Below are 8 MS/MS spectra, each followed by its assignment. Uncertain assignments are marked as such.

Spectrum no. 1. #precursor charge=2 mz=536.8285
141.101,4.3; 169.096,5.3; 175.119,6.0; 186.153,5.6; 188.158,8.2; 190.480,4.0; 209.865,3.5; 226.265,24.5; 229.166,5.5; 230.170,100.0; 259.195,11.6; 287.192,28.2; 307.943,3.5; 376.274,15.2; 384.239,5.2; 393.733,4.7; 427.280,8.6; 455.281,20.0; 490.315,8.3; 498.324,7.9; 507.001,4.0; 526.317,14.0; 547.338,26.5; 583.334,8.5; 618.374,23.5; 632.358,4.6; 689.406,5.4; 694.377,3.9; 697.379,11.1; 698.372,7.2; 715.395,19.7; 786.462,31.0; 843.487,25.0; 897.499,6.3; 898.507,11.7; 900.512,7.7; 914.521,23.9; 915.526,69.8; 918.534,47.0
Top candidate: [+229.1629]-GPAAGNK[+229.1629]
Conf.: 99%
PTMs: a TMT 6/10/11-plex tag on the N-terminus and a TMT 6/10/11-plex tag on K7
Explained intensity: 52%
Stretches of unproven order: none
What each peak is:
230.170 → whole tag
259.195 → a1+
287.192 → b1+
376.274 → y1+
384.239 → b2+
393.733 → y6++
427.280 → a3+
455.281 → b3+
490.315 → y2+
498.324 → a4+
526.317 → b4+
547.338 → y3+
583.334 → b5+
618.374 → y4+
689.406 → y5+
697.379 → b6+
786.462 → y6+

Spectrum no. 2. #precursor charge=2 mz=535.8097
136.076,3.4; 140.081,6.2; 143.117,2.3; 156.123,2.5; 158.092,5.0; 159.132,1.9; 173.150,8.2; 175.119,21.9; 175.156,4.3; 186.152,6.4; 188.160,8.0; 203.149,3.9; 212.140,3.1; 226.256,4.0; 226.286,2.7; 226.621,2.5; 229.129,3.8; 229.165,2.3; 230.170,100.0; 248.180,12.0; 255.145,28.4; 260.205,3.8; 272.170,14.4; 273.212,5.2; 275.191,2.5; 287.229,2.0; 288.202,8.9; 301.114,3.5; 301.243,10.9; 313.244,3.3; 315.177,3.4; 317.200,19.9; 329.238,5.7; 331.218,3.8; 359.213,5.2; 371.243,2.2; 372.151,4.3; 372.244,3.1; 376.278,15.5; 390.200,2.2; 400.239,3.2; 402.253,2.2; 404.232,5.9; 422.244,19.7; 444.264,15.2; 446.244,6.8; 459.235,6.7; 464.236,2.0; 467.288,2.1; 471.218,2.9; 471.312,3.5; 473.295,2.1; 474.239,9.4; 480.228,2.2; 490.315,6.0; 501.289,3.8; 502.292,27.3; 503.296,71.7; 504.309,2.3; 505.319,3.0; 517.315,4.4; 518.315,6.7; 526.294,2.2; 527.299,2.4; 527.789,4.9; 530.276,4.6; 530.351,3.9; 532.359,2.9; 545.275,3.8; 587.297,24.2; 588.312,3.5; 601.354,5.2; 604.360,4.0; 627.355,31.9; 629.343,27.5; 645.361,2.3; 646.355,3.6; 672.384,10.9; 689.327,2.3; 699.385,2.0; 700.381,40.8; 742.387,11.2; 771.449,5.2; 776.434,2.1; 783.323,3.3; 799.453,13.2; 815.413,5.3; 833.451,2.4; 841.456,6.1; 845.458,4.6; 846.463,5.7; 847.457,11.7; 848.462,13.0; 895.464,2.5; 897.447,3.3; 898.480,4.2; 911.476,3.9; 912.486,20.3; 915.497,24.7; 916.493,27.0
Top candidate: [+229.1629]-VN[+0.9840]GQAVPR
Conf.: 99%
PTMs: a TMT 6/10/11-plex tag on the N-terminus and deamidation on N2
Explained intensity: 39%
Stretches of unproven order: none
What each peak is:
158.092 → y1-NH3+
175.119 → y1+
230.170 → whole tag
255.145 → y2-NH3+
272.170 → y2+
301.114 → internal-N[+0.9840]GQ
301.243 → a1+
329.238 → b1+
371.243 → y3+
372.151 → internal-N[+0.9840]GQA
444.264 → b2+
473.295 → a3+
501.289 → b3+
527.299 → p-NH3++
627.355 → y6+
629.343 → b4+
672.384 → a5+
700.381 → b5+
742.387 → y7+
771.449 → a6+
799.453 → b6+

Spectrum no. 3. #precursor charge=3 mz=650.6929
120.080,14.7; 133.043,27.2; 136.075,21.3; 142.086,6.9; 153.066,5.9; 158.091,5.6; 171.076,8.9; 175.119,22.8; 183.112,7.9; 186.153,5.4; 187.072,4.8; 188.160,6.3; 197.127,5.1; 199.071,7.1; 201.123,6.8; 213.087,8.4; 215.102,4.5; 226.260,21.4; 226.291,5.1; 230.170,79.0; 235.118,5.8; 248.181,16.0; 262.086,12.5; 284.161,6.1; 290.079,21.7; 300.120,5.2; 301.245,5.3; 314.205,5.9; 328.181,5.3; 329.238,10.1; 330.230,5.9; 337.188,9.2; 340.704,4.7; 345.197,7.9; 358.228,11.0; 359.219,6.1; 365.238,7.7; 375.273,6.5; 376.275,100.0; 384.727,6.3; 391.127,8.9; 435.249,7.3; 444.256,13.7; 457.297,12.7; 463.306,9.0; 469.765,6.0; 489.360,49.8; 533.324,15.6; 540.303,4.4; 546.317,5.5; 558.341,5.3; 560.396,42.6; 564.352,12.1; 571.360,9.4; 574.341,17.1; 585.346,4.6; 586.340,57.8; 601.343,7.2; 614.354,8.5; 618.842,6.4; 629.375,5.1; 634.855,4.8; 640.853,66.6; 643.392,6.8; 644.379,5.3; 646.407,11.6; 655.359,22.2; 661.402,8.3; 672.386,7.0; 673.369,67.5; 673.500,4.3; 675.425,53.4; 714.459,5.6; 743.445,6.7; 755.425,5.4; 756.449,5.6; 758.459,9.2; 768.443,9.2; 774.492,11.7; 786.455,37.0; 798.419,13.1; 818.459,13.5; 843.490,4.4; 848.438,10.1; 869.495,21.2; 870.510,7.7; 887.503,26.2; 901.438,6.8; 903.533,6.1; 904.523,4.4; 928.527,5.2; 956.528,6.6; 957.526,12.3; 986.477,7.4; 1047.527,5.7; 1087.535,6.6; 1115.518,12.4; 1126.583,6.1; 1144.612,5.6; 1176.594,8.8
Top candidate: [+229.1629]-QVQ[+0.9840]SLTC[+57.0215]EVDALK[+229.1629]
Conf.: 98%
PTMs: a TMT 6/10/11-plex tag on the N-terminus, deamidation on Q3, carbamidomethylation on C7 and a TMT 6/10/11-plex tag on K13
Explained intensity: 53%
Stretches of unproven order: none
What each peak is:
133.043 → immonium C(cam)
183.112 → internal-SL-H2O
187.072 → internal-DA
201.123 → internal-SL
215.102 → internal-VD
230.170 → whole tag
262.086 → internal-TC[+57.0215]
290.079 → internal-C[+57.0215]E
330.230 → a1+
358.228 → b1+
376.275 → y1+
391.127 → internal-TC[+57.0215]E
457.297 → b2+
489.360 → y2+
558.341 → a3+
560.396 → y3+
586.340 → b3+
655.359 → b4-H2O+
673.369 → b4+
675.425 → y4+
758.459 → a5+
768.443 → b5-H2O+
774.492 → y5+
786.455 → b5+
869.495 → b6-H2O+
887.503 → b6+
903.533 → y6+
1047.527 → b7+

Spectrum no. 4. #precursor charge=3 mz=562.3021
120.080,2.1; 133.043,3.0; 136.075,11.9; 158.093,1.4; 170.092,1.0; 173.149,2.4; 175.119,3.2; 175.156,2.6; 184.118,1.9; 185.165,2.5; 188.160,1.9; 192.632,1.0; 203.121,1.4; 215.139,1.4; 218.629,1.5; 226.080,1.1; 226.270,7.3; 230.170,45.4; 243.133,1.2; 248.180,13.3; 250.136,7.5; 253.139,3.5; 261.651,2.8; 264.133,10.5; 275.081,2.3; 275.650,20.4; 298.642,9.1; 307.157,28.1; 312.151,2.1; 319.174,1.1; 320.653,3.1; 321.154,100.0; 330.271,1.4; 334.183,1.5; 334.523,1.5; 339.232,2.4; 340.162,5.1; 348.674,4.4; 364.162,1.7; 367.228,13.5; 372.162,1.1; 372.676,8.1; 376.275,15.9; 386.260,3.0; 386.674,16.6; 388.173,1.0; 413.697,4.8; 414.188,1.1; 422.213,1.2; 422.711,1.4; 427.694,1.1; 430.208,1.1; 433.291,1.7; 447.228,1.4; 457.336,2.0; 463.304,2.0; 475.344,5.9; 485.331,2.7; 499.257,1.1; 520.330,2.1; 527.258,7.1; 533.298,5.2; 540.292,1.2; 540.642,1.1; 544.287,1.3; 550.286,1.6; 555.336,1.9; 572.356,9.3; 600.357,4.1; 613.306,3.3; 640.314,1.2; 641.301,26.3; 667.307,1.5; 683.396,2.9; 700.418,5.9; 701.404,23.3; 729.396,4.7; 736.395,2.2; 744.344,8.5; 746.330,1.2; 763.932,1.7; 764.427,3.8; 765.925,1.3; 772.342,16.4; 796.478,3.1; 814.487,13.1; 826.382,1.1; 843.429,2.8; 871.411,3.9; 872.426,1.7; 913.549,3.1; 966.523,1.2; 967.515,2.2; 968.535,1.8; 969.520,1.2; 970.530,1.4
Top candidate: [+229.1629]-HC[+57.0215]NMVLEN[-17.0265]VK[+229.1629]
Conf.: 75%
What each peak is:
133.043 → immonium C(cam)
184.118 → b1++
215.139 → internal-LE-CO
230.170 → whole tag
243.133 → internal-LE
264.133 → b2++
275.081 → internal-C[+57.0215]N
312.151 → b3-H2O++
321.154 → b3++
339.232 → a1+
367.228 → b1+
376.275 → y1+
386.674 → b4++
427.694 → b5-NH3++
457.336 → y2-H2O+
475.344 → y2+
527.258 → b2+
555.336 → y3-NH3+
572.356 → y3+
613.306 → a3+
641.301 → b3+
683.396 → y4-H2O+
701.404 → y4+
744.344 → a4+
772.342 → b4+
796.478 → y5-H2O+
814.487 → y5+
871.411 → b5+
913.549 → y6+

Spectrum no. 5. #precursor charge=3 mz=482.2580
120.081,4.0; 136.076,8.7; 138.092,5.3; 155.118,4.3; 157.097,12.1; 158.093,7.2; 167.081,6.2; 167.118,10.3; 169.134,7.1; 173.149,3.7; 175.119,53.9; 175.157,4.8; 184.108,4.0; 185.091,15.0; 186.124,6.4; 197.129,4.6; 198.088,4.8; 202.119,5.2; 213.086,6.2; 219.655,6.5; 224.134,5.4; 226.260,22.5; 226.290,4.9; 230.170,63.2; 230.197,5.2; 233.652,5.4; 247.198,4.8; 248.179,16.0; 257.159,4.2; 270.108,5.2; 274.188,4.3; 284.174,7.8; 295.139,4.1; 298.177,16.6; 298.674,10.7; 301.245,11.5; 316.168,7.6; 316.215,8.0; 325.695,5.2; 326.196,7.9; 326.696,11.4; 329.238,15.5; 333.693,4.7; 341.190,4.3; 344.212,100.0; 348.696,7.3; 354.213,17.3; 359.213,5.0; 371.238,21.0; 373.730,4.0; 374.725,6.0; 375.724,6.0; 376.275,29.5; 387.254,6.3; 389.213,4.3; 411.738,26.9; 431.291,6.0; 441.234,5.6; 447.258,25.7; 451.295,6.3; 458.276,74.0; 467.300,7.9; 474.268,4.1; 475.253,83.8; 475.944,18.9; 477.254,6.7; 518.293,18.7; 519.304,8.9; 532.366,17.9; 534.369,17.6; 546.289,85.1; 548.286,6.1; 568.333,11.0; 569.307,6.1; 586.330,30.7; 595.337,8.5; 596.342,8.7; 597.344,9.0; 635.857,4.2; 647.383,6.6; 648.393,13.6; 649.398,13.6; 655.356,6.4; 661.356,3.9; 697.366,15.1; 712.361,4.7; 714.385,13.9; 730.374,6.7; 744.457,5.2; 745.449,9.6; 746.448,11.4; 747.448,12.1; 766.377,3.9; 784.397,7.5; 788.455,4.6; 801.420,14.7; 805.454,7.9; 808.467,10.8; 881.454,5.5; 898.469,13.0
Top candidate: [+229.1629]-NMAPSQQSPVR picked at isotope +1
Conf.: 99%
PTMs: a TMT 6/10/11-plex tag on the N-terminus
Explained intensity: 56%
Stretches of unproven order: none
What each peak is:
157.097 → internal-PS-CO
158.093 → y1-NH3+
167.081 → internal-PS-H2O
169.134 → internal-PV-CO
175.119 → y1+
185.091 → internal-PS
186.124 → y3++
197.129 → internal-PV
230.170 → whole tag
257.159 → y2-NH3+
274.188 → y2+
316.215 → a1+
344.212 → b1+
348.696 → y6-H2O++
354.213 → y3-NH3+
371.238 → y3+
447.258 → a2+
458.276 → y4+
475.253 → b2+
518.293 → a3+
546.289 → b3+
569.307 → y5-NH3+
586.330 → y5+
697.366 → y6-NH3+
712.361 → b5-H2O+
714.385 → y6+
730.374 → b5+
784.397 → y7-NH3+
801.420 → y7+
881.454 → y8-NH3+
898.469 → y8+

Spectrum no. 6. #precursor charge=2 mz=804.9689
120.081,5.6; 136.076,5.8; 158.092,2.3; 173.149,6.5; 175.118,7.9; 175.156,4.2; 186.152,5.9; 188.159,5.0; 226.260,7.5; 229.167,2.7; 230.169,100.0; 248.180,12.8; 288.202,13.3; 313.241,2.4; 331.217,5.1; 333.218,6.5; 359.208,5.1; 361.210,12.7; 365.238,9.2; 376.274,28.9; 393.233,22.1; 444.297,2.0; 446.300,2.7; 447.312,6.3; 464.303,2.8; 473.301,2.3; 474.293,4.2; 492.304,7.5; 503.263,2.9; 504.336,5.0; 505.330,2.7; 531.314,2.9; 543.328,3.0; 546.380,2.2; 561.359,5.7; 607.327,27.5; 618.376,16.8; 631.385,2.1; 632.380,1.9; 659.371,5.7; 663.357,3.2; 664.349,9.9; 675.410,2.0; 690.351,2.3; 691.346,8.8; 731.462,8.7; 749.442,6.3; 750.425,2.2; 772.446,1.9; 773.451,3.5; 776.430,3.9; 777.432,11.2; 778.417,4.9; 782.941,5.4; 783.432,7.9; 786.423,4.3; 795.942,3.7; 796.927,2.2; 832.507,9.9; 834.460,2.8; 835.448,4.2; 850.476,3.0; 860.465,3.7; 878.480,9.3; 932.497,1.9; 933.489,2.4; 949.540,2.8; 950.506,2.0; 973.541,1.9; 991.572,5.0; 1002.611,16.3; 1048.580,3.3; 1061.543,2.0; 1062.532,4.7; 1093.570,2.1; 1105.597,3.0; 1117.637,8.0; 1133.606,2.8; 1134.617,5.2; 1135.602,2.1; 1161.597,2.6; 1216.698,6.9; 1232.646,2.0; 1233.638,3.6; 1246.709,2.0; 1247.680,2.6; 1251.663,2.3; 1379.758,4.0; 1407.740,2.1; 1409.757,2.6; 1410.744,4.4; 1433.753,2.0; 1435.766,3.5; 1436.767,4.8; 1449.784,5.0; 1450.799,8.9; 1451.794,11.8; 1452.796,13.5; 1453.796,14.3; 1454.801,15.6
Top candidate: [+229.1629]-MIGQIC[+57.0215]EVAK[+229.1629] picked at isotope +2
Conf.: 90%
PTMs: a TMT 6/10/11-plex tag on the N-terminus, carbamidomethylation on C6 and a TMT 6/10/11-plex tag on K10
Explained intensity: 29%
Stretches of unproven order: none
What each peak is:
230.169 → whole tag
333.218 → a1+
361.210 → b1+
376.274 → y1+
446.300 → a2+
447.312 → y2+
474.293 → b2+
531.314 → b3+
546.380 → y3+
659.371 → b4+
772.446 → b5+
773.451 → b5+ isotope
835.448 → y5+
932.497 → b6+
1061.543 → b7+
1133.606 → y8+
1134.617 → y8+ isotope
1246.709 → y9+

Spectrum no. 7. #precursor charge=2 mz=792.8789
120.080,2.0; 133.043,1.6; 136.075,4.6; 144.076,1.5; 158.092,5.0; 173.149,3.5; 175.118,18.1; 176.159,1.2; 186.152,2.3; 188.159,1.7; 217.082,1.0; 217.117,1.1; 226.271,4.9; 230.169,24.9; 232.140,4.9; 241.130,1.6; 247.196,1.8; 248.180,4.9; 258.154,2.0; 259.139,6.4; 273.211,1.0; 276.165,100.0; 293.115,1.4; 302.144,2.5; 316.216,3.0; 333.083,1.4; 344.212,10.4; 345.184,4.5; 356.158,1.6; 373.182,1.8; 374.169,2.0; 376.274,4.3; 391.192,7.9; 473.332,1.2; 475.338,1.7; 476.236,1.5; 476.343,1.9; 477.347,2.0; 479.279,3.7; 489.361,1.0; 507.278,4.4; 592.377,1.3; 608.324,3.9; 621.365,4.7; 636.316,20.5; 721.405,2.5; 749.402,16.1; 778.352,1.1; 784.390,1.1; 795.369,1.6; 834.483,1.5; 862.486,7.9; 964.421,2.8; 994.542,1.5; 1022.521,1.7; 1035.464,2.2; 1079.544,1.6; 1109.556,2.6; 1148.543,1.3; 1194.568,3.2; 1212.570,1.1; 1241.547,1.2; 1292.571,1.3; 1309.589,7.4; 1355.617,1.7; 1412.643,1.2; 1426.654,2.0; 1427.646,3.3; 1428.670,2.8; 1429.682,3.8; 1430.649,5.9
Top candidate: [+229.1629]-NYELLC[+57.0215]GDN[+0.9840]TR
Conf.: 99%
PTMs: a TMT 6/10/11-plex tag on the N-terminus, carbamidomethylation on C6 and deamidation on N9
Explained intensity: 73%
Stretches of unproven order: none
What each peak is:
133.043 → immonium C(cam)
136.075 → immonium Y
158.092 → y1-NH3+
175.118 → y1+
217.082 → internal-N[+0.9840]T
230.169 → whole tag
258.154 → y2-H2O+
259.139 → y2-NH3+
276.165 → y2+
293.115 → internal-YE
316.216 → a1+
333.083 → internal-C[+57.0215]GD
344.212 → b1+
373.182 → y3-H2O+
374.169 → y3-NH3+
391.192 → y3+
479.279 → a2+
507.278 → b2+
608.324 → a3+
636.316 → b3+
721.405 → a4+
749.402 → b4+
862.486 → b5+
1022.521 → b6+
1079.544 → b7+
1194.568 → b8+
1241.547 → y10+
1292.571 → b9-NH3+
1309.589 → b9+

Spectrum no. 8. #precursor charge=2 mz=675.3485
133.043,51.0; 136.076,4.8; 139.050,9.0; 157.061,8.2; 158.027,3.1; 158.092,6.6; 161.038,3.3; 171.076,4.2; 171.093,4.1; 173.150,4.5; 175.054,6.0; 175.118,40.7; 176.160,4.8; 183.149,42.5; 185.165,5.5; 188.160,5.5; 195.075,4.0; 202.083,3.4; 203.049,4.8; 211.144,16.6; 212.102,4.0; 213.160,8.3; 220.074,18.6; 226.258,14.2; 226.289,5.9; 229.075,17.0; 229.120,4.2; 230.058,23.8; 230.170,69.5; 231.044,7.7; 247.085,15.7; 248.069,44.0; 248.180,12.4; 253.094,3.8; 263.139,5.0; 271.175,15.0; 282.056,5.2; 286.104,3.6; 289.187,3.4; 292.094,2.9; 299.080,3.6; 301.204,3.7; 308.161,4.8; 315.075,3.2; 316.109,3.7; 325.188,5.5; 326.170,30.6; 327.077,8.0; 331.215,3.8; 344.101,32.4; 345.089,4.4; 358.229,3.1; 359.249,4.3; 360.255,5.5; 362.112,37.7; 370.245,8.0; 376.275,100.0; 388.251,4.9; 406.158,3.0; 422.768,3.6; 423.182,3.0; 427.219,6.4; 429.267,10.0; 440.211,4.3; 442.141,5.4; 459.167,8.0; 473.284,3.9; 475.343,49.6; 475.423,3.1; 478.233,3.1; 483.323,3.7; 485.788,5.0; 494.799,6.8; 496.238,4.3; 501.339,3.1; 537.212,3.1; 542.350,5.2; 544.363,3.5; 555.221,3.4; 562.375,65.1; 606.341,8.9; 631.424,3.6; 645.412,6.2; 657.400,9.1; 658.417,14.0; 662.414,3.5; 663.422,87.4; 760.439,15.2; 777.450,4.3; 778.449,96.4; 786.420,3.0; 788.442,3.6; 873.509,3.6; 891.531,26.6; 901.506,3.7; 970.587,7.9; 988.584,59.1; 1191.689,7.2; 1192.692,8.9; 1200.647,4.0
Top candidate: C[+57.0215]SNPLDTSVK[+229.1629]
Conf.: 99%
PTMs: carbamidomethylation on C1 and a TMT 6/10/11-plex tag on K10
Explained intensity: 69%
Stretches of unproven order: C1-S2
What each peak is:
133.043 → a1+
183.149 → internal-PL-CO
202.083 → internal-SN
211.144 → internal-PL
212.102 → internal-NP
220.074 → a2+
230.058 → b2-H2O+
230.170 → whole tag
248.069 → b2+
325.188 → internal-NPL
326.170 → internal-PLD
344.101 → b3-H2O+
345.089 → b3-NH3+
359.249 → y1-NH3+
362.112 → b3+
376.275 → y1+
427.219 → internal-PLDT
440.211 → internal-NPLD
442.141 → b4-NH3+
459.167 → b4+
475.343 → y2+
485.788 → y7-H2O++
494.799 → y7++
544.363 → y3-H2O+
555.221 → b5-NH3+
562.375 → y3+
645.412 → y4-H2O+
663.422 → y4+
760.439 → y5-H2O+
778.449 → y5+
891.531 → y6+
988.584 → y7+

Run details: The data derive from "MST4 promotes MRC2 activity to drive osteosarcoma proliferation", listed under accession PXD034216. Biological source: Homo sapiens. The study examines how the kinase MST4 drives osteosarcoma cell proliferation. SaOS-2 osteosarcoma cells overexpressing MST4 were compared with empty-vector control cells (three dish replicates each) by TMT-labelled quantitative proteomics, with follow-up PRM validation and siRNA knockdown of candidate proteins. Sample conditions: strain: SaOS-2; material: osteosarcoma cells; tmt mix: MST4 overexpression and empty vector control, three replicates each. The enzyme used for digestion was trypsin. MS instrument: Orbitrap Fusion | fragmentation: HCD.